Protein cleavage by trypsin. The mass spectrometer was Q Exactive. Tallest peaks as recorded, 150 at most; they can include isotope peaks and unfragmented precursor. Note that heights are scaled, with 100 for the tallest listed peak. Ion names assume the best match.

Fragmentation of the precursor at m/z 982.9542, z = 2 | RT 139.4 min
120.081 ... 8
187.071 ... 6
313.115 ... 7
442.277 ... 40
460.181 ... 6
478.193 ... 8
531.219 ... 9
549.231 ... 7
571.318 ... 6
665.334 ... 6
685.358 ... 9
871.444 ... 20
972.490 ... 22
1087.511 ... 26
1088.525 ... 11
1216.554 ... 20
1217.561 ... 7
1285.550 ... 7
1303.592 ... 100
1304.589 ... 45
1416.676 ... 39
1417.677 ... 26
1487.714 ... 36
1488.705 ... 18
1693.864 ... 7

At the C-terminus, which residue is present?
The residue is arginine (R).

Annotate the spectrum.
442.277  y4
571.318  y5
685.358  y6
871.444  y7
972.490  y8
1087.511  y9
1216.554  y10
1303.592  y11
1416.676  y12
1487.714  y13
187.071  b2
478.193  b5
549.231  b6
313.115  b4-H2O
460.181  b5-H2O
531.219  b6-H2O
120.081  imm F
1217.561  y10 M+1
1304.589  y11 M+1
1417.677  y12 M+1
1488.705  y13 M+1

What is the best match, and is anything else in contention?
ADGSFAISEDTWNEPLGR
Est. probability: 99%
Also possible: none

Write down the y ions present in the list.
y4, y5, y6, y7, y8, y9, y10, y11, y12 and y13.

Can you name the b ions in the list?
b2, b5 and b6.

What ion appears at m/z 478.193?
m/z: 478.193 | Ion: b5 | Description: the first 5 residues (ADGSF), charge 1+